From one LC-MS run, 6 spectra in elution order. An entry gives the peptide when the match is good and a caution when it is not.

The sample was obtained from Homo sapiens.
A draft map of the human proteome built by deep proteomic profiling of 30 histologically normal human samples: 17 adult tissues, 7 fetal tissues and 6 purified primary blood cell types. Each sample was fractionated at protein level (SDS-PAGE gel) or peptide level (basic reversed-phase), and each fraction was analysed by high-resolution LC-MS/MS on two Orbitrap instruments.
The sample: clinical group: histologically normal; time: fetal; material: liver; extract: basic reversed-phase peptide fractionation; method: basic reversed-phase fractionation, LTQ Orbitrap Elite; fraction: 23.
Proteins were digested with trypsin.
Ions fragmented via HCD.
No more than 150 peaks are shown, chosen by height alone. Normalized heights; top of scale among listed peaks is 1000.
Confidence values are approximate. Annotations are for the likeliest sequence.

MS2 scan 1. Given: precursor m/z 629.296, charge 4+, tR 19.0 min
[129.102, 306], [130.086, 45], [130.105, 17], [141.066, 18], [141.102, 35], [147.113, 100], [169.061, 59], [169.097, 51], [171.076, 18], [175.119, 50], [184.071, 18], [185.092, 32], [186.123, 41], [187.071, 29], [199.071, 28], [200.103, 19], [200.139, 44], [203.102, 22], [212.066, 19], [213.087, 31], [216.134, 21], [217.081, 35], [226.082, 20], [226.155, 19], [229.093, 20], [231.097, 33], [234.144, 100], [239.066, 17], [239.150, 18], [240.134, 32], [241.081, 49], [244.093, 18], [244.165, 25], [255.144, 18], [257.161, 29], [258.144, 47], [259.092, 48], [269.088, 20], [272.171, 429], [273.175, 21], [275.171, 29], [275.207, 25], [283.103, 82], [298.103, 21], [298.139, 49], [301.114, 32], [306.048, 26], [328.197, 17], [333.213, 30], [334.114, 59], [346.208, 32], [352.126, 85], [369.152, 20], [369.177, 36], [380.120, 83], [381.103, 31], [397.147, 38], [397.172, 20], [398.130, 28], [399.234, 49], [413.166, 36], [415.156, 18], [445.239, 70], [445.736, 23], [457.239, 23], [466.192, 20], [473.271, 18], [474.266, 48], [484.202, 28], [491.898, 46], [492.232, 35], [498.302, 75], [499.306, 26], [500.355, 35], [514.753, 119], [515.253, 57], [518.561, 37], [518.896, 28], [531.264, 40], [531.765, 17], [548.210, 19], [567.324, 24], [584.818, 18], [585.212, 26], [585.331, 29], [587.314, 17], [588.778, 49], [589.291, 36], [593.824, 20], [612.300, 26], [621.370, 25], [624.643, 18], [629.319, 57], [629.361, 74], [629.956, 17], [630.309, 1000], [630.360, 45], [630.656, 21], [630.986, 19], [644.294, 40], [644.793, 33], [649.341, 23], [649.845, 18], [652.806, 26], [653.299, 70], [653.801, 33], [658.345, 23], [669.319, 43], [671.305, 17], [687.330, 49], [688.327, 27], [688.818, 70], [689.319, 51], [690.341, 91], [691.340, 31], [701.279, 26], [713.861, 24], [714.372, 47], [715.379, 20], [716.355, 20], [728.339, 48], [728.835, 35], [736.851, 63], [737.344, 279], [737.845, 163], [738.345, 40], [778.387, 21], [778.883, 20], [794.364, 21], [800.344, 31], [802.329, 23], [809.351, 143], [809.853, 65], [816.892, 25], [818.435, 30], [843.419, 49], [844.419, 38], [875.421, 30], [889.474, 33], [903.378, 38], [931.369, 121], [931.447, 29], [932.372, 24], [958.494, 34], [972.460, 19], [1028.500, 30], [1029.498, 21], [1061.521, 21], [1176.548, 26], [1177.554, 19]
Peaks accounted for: 129.102: y1-H2O, 130.086: y1-NH3, 130.105: y1-H2O iso1, 147.113: y1, 169.097: b2-NH3, 186.123: b2, 239.150: b3-H2O, 240.134: b3-NH3, 257.161: b3, 258.144: y2-NH3, 275.171: y2, 328.197: y3-H2O, 346.208: y3, 445.239: y8++, 457.239: y4-NH3, 474.266: y4, 531.264: y10++, 531.765: y10++ iso1, 589.291: y5, 644.294: y12-NH3++, 644.793: y12-NH3++ iso1, 652.806: y12++, 690.341: y6, 691.340: y6 iso1, 728.339: y14-NH3++, 728.835: y14-NH3++ iso1, 736.851: y14++, 818.435: y7, 889.474: y8, 1061.521: y10
Ranked matches:
1. GKADAGKEGNNPAENGDAKTDQAQK [fairly confident]

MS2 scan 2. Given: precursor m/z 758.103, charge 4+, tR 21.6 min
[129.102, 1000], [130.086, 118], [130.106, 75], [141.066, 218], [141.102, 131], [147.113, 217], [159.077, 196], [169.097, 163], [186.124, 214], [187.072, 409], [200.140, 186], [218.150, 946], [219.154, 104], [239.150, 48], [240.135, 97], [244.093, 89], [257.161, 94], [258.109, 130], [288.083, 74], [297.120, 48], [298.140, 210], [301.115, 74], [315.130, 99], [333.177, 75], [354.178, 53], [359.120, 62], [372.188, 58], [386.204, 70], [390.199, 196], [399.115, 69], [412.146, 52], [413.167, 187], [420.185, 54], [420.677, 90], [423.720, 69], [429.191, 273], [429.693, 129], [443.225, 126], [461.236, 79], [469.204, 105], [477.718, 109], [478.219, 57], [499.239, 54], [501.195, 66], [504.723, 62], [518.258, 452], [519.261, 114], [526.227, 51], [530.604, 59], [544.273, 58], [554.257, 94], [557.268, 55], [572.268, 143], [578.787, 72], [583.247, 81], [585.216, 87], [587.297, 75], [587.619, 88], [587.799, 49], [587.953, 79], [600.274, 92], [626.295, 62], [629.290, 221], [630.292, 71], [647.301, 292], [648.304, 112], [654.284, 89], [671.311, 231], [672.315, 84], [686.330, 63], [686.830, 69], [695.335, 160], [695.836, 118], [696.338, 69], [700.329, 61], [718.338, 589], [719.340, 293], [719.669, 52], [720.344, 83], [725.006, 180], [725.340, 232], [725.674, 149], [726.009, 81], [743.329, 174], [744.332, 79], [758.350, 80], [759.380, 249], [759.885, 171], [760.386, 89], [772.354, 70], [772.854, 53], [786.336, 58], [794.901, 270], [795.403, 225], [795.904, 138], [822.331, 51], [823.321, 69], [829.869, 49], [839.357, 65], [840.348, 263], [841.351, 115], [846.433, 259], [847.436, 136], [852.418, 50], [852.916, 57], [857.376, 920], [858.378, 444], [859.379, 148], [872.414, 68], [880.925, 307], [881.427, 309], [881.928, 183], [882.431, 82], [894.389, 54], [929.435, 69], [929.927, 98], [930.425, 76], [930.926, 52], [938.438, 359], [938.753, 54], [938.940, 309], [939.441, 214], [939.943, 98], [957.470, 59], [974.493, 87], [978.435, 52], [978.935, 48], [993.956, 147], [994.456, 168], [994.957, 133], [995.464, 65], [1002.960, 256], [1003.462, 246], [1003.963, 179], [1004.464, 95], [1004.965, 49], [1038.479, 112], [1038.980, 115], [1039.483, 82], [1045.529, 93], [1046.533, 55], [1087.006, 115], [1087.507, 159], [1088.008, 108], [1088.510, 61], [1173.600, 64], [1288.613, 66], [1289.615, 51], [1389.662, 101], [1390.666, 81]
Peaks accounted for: 129.102: y1-H2O, 130.086: y1-NH3, 130.106: y1-H2O iso1, 141.102: int PA-CO, 147.113: y1, 159.077: a2, 169.097: int PA, 186.124: int GK, 187.072: b2, 200.140: y2-H2O, 218.150: y2, 219.154: y2 iso1, 244.093: int DQ, 257.161: int QK, 258.109: b3, 288.083: int N[Deamidated]GD, 297.120: b4-H2O, 298.140: int PAE, 301.115: int EGN, 315.130: b4, 333.177: y3, 359.120: int N[Deamidated]GDA, 372.188: y4-H2O, 386.204: int AGKE, 390.199: y4, 413.167: int PAEN[Deamidated], 420.185: b9-H2O++, 420.677: b9-NH3++, 423.720: y9++, 429.191: b9++, 429.693: b9++ iso1, 443.225: b5, 461.236: y5, 469.204: b10-NH3++, 477.718: b10++, 478.219: b10++ iso1, 504.723: b11-NH3++, 518.258: y6, 519.261: y6 iso1, 544.273: a6, 554.257: b6-H2O, 572.268: b6, 578.787: y12-NH3++, 585.216: int PAEN[Deamidated]GD, 587.297: y12++, 587.619: y18+++, 587.799: y12++ iso1, 587.953: y18+++ iso1, 629.290: b7, 630.292: b7 iso1, 647.301: y7, 648.304: y7 iso1, 686.330: y14-H2O++, 686.830: y14-H2O++ iso1, 695.335: y14++, 695.836: y14++ iso1, 696.338: y14++ iso2, 700.329: y8-H2O, 718.338: y8, 719.340: y8 iso1, 720.344: y8 iso2, 725.006: y22+++, 725.340: y22+++ iso1, 725.674: y22+++ iso2, 726.009: y22+++ iso3, 743.329: b8, 744.332: b8 iso1, 794.901: y16++, 795.403: y16++ iso1, 795.904: y16++ iso2, 840.348: b9-NH3, 841.351: b9-NH3 iso1, 846.433: y9, 847.436: y9 iso1, 852.418: y17++, 852.916: y17++ iso1, 857.376: b9, 858.378: b9 iso1, 859.379: b9 iso2, 872.414: y18-NH3++, 880.925: y18++, 881.427: y18++ iso1, 881.928: y18++ iso2, 882.431: y18++ iso3, 929.435: y19-H2O++, 929.927: y19-NH3++, 930.425: y19-NH3++ iso1, 930.926: y19-NH3++ iso2, 938.438: y19++, 938.940: y19++ iso1, 939.441: y19++ iso2, 939.943: y19++ iso3, 957.470: y10-NH3, 974.493: y10, 993.956: y20-H2O++, 994.456: y20-H2O++ iso1, 994.957: y20-H2O++ iso2, 995.464: y20-H2O++ iso3, 1002.960: y20++, 1003.462: y20++ iso1, 1003.963: y20++ iso2, 1004.464: y20++ iso3, 1038.479: y21++, 1038.980: y21++ iso1, 1039.483: y21++ iso2, 1045.529: y11, 1046.533: y11 iso1, 1087.006: y22++, 1087.507: y22++ iso1, 1088.008: y22++ iso2, 1088.510: y22++ iso3, 1288.613: y13, 1289.615: y13 iso1, 1389.662: y14, 1390.666: y14 iso1
Ranked matches:
1. ADAGKEGNNPAEN[Deamidated]GDAKTDQAQKAEGAGDAK [confident]

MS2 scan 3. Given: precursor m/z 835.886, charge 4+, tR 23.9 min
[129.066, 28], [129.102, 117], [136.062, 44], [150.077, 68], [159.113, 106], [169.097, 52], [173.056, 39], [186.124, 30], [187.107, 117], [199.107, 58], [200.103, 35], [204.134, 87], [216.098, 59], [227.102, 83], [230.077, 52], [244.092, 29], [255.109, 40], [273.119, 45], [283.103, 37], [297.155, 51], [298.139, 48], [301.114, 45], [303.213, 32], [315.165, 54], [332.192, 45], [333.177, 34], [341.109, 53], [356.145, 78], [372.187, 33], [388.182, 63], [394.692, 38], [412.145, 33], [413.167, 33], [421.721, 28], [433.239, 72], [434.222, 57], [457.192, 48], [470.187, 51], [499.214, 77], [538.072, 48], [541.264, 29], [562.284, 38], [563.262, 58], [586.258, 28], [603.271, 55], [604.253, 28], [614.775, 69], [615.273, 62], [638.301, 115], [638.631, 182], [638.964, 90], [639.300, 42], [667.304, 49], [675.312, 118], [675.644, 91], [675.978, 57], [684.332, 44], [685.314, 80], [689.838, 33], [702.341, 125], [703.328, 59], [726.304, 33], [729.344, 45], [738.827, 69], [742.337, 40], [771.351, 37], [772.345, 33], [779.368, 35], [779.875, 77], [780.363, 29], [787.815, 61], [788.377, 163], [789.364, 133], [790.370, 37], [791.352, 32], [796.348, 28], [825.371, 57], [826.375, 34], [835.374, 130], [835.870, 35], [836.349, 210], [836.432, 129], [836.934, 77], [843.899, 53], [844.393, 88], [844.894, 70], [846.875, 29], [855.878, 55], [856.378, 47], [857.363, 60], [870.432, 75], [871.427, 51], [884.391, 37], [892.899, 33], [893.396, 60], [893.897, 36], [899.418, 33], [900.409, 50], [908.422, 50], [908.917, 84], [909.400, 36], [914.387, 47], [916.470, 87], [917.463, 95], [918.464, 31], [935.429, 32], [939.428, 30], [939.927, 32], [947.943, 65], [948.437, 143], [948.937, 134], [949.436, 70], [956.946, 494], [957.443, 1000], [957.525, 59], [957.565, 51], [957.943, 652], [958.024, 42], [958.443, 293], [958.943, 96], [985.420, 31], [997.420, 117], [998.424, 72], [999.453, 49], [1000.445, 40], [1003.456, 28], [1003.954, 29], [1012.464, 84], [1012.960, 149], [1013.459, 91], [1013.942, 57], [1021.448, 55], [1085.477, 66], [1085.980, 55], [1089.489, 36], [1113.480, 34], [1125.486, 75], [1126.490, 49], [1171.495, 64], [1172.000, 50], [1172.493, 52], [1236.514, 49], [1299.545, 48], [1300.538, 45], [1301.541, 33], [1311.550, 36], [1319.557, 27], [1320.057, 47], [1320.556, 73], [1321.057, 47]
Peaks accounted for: 129.102: y1-H2O, 159.113: a2, 169.097: b2-H2O, 186.124: y2-H2O, 187.107: b2, 204.134: y2, 230.077: int GDG, 244.092: int DGA, 255.109: int SQG-H2O, 273.119: int SQG, 297.155: b3-H2O, 298.139: b3-NH3, 301.114: int GDGA, 315.165: b3, 332.192: y3, 356.145: int PEE, 372.187: b4, 388.182: int GSKD, 394.692: y7++, 413.167: int DPAE, 433.239: y4, 457.192: int PEET, 470.187: int PAEGD, 562.284: y5, 614.775: b13++, 615.273: b13++ iso1, 638.301: y17+++, 638.631: y17+++ iso1, 638.964: y17+++ iso2, 639.300: y17+++ iso3, 684.332: b7-H2O, 685.314: b7-NH3, 702.341: b7, 771.351: y7-NH3, 788.377: y7, 843.899: y15++, 870.432: b9, 899.418: y16-H2O++, 908.422: y16++, 908.917: y16++ iso1, 916.470: y8, 947.943: y17-H2O++, 948.437: y17-NH3++, 948.937: y17-NH3++ iso1, 949.436: y17-NH3++ iso2, 956.946: y17++, 957.443: y17++ iso1, 957.943: y17++ iso2, 958.443: y17++ iso3, 1003.456: b29+++, 1012.464: y18-NH3++, 1012.960: y18-NH3++ iso1, 1013.459: y18-NH3++ iso2
Ranked matches:
1. VSQGSKDPAEGDGAQPEETPRDGDKPEETQGK picked at isotope +1 [leaning]
2. VSQGSKDPAEGDGAQ[Deamidated]PEETPRDGDKPEETQGK [doubtful]
3. VSQGSKDPAEGDGAQPEETPRDGDKPEETQ[Deamidated]GK [doubtful]

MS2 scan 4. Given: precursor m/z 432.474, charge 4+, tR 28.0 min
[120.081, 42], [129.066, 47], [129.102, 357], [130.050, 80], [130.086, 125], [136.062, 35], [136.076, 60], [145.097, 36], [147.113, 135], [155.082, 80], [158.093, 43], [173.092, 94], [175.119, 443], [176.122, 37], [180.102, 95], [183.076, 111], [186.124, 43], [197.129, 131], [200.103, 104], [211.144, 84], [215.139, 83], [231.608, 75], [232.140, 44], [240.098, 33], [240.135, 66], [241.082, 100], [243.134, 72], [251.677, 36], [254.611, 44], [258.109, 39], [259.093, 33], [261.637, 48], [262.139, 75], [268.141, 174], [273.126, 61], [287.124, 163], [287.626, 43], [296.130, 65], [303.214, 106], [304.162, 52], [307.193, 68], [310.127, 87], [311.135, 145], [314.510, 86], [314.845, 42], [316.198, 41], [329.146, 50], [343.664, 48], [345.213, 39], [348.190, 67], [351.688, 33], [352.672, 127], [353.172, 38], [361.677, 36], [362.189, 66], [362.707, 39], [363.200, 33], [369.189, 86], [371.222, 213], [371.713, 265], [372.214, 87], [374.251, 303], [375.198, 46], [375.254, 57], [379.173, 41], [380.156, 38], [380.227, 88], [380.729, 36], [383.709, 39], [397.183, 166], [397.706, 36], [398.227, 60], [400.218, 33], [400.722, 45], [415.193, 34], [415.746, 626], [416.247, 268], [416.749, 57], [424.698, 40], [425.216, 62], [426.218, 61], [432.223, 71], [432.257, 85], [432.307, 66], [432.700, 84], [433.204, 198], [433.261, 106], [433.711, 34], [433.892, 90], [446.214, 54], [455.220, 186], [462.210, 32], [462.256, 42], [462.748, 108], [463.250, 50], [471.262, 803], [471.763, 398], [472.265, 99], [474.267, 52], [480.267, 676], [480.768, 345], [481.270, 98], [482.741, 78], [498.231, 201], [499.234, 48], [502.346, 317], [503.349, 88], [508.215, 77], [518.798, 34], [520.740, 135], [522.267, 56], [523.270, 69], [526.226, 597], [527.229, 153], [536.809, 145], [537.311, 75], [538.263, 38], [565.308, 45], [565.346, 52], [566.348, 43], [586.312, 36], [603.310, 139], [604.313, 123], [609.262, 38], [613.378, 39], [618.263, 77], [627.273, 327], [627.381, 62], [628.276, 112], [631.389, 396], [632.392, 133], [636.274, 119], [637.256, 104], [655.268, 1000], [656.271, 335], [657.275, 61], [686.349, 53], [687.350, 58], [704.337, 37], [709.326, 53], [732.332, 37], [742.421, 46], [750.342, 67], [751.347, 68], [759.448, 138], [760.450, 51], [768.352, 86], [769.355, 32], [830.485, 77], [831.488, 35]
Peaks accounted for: 158.093: y1-NH3, 175.119: y1, 176.122: y1 iso1, 200.103: int AQ, 215.139: int EI-CO, 240.098: int QE-H2O, 241.082: int EE-H2O, 243.134: int EI, 251.677: y4++, 254.611: b4-H2O++, 258.109: int QE, 259.093: int EE, 268.141: b2, 303.214: y2, 307.193: y5-H2O++, 311.135: int EAQ-H2O, 316.198: y5++, 329.146: int EAQ, 369.189: a3, 371.222: y6-H2O++, 371.713: y6-NH3++, 372.214: y6-NH3++ iso1, 374.251: y3, 375.254: y3 iso1, 379.173: b3-H2O, 380.156: b3-NH3, 380.227: y6++, 380.729: y6++ iso1, 397.183: b3, 415.193: int REE, 415.746: y7++, 416.247: y7++ iso1, 416.749: y7++ iso2, 471.262: y8-H2O++, 471.763: y8-H2O++ iso1, 472.265: y8-H2O++ iso2, 480.267: y8++, 480.768: y8++ iso1, 481.270: y8++ iso2, 498.231: a4, 499.234: a4 iso1, 502.346: y4, 503.349: y4 iso1, 508.215: b4-H2O, 526.226: b4, 527.229: b4 iso1, 536.809: y9++, 537.311: y9++ iso1, 613.378: y5-H2O, 627.273: a5, 628.276: a5 iso1, 631.389: y5, 632.392: y5 iso1, 637.256: b5-H2O, 655.268: b5, 656.271: b5 iso1, 657.275: b5 iso2, 742.421: y6-NH3, 750.342: b6-H2O, 759.448: y6, 760.450: y6 iso1, 768.352: b6, 769.355: b6 iso1, 830.485: y7, 831.488: y7 iso1
Ranked matches:
1. [Gln->pyro-Glu]-QREEEIEAQEKAKR [confident]

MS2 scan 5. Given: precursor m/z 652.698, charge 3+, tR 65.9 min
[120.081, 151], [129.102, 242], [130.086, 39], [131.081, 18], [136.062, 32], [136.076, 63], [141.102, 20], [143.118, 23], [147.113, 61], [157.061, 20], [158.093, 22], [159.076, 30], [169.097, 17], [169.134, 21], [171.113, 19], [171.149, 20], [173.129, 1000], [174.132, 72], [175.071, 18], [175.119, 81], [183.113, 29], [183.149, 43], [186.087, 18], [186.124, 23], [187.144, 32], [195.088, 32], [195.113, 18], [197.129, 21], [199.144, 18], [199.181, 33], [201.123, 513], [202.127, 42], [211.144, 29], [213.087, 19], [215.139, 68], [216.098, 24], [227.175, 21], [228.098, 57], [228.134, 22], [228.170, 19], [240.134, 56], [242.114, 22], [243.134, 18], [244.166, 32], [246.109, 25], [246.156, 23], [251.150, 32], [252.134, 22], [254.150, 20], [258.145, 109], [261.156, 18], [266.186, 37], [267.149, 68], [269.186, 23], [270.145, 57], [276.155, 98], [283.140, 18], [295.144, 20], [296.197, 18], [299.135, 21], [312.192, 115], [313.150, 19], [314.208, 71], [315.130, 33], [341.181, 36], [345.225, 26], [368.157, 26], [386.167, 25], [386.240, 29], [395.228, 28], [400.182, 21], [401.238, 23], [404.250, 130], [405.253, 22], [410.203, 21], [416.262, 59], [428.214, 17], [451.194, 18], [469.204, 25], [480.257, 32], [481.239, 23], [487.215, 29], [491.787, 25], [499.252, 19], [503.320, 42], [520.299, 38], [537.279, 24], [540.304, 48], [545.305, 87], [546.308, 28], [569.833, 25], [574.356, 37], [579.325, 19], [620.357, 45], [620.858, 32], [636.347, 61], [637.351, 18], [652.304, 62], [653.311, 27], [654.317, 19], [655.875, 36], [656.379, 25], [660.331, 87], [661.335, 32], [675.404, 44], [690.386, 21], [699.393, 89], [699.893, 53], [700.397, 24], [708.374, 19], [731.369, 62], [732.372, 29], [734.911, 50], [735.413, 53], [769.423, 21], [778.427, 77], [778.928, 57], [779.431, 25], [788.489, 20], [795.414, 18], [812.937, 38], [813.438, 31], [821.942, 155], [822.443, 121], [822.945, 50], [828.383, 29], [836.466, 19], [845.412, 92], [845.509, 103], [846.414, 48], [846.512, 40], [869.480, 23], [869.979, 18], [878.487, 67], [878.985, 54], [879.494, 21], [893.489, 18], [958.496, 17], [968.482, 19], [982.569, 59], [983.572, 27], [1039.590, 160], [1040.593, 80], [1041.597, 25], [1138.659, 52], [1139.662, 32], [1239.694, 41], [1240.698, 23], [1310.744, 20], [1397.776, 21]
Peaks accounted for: 129.102: y1-H2O, 130.086: y1-NH3, 131.081: int SA-CO, 143.118: int GL-CO, 147.113: y1, 157.061: int SS-H2O, 159.076: int SA, 171.113: int GL, 173.129: a2, 174.132: a2 iso1, 175.071: int SS, 183.113: b2-H2O, 187.144: int LT-CO, 195.088: int GH, 197.129: int LT-H2O, 199.181: int LL-CO, 201.123: b2, 202.127: b2 iso1, 215.139: int LT, 227.175: int LL, 228.098: int SSA-H2O, 228.170: int VK, 246.109: int SSA, 258.145: y2-H2O, 276.155: y2, 296.197: b3-H2O, 314.208: b3, 386.240: y3-H2O, 401.238: b4, 404.250: y3, 405.253: y3 iso1, 491.787: y9++, 503.320: y4, 520.299: y10++, 569.833: y11++, 574.356: y5, 620.357: y12++, 620.858: y12++ iso1, 655.875: y13++, 656.379: y13++ iso1, 675.404: y6, 690.386: y14-H2O++, 699.393: y14++, 699.893: y14++ iso1, 700.397: y14++ iso2, 734.911: y15++, 735.413: y15++ iso1, 769.423: y16-H2O++, 778.427: y16++, 778.928: y16++ iso1, 779.431: y16++ iso2, 788.489: y7, 812.937: y17-H2O++, 813.438: y17-H2O++ iso1, 821.942: y17++, 822.443: y17++ iso1, 822.945: y17++ iso2, 845.509: y8, 846.512: y8 iso1, 869.480: y18-H2O++, 869.979: y18-H2O++ iso1, 878.487: y18++, 878.985: y18++ iso1, 879.494: y18++ iso2, 982.569: y9, 983.572: y9 iso1, 1039.590: y10, 1040.593: y10 iso1, 1041.597: y10 iso2, 1138.659: y11, 1139.662: y11 iso1, 1310.744: y13, 1397.776: y14
Ranked matches:
1. SLLSSASATVGHGLTAVKEK [confident]

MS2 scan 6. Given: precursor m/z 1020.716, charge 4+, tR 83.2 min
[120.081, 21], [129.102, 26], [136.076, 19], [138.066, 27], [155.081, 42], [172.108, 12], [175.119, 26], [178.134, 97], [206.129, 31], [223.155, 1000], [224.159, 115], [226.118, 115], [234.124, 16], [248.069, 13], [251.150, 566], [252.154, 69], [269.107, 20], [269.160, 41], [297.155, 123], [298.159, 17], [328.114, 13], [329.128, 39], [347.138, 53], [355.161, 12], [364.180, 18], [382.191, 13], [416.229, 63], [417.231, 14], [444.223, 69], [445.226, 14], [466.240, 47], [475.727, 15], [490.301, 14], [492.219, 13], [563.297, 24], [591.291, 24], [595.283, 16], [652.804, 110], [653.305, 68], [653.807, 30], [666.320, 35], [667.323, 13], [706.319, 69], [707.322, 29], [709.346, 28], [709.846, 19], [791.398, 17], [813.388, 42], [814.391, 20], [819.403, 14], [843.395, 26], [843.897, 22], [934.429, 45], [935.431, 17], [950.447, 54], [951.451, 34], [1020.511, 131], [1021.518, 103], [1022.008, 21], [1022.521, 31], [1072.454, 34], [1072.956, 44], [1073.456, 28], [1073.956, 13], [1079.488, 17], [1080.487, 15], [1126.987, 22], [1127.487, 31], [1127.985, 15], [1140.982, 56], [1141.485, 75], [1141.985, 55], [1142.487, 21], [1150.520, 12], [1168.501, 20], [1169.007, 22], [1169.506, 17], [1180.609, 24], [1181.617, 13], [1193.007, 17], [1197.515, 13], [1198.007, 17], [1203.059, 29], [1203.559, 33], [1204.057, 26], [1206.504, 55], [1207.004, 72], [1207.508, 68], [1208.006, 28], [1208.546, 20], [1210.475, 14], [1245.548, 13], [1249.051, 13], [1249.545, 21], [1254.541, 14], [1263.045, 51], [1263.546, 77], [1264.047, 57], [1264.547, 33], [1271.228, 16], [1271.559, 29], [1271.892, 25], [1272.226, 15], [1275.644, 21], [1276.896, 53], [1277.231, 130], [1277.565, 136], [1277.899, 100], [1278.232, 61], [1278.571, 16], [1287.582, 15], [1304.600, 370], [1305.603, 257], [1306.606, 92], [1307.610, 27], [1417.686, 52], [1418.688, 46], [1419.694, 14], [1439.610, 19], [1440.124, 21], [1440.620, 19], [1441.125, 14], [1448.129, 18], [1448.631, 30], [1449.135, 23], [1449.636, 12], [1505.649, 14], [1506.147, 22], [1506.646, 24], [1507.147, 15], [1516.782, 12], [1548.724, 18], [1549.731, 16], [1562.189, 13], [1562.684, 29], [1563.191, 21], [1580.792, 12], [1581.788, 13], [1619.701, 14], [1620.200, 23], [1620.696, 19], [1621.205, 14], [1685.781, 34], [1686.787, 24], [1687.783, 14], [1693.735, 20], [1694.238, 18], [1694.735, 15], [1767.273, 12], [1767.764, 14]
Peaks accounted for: 120.081: imm F, 136.076: imm Y, 155.081: int PG, 175.119: y1, 223.155: a2, 224.159: a2 iso1, 226.118: int PGA, 248.069: int C[Carbamidomethyl]S, 251.150: b2, 252.154: b2 iso1, 269.107: int HM, 297.155: int PGAA, 298.159: int PGAA iso1, 355.161: int PGAE, 382.191: int HML, 444.223: int PGAAF, 445.226: int PGAAF iso1, 466.240: y4, 475.727: y8++, 492.219: int PGAEH, 591.291: int PGAAFF, 595.283: y5, 652.804: y12++, 653.305: y12++ iso1, 653.807: y12++ iso2, 666.320: y6, 667.323: y6 iso1, 709.346: y13++, 709.846: y13++ iso1, 813.388: y7, 814.391: y7 iso1, 843.395: y15++, 843.897: y15++ iso1, 950.447: y8, 951.451: y8 iso1, 1079.488: y9, 1080.487: y9 iso1, 1150.520: y10, 1197.515: b21++, 1198.007: b21++ iso1, 1203.059: y21++, 1203.559: y21++ iso1, 1204.057: y21++ iso2, 1276.896: y34+++, 1277.231: y34+++ iso1, 1277.565: y34+++ iso2, 1277.899: y34+++ iso3, 1287.582: y12-NH3, 1304.600: y12, 1305.603: y12 iso1, 1306.606: y12 iso2, 1307.610: y12 iso3, 1417.686: y13, 1418.688: y13 iso1, 1419.694: y13 iso2, 1439.610: y25-NH3++, 1440.124: y25-NH3++ iso1, 1440.620: y25-NH3++ iso2, 1441.125: y25-NH3++ iso3, 1448.129: y25++, 1448.631: y25++ iso1, 1449.135: y25++ iso2, 1449.636: y25++ iso3, 1505.649: y26++, 1506.147: y26++ iso1, 1506.646: y26++ iso2, 1507.147: y26++ iso3, 1548.724: y14, 1549.731: y14 iso1, 1562.189: y27++, 1562.684: y27++ iso1, 1563.191: y27++ iso2, 1619.701: y28++, 1620.200: y28++ iso1, 1620.696: y28++ iso2, 1621.205: y28++ iso3, 1685.781: y15, 1686.787: y15 iso1, 1687.783: y15 iso2
Ranked matches:
1. HIPGAAFFDIDQC[Carbamidomethyl]SDRTSPYDHMLPGAEHFAEYAGR picked at isotope +1 [fairly confident]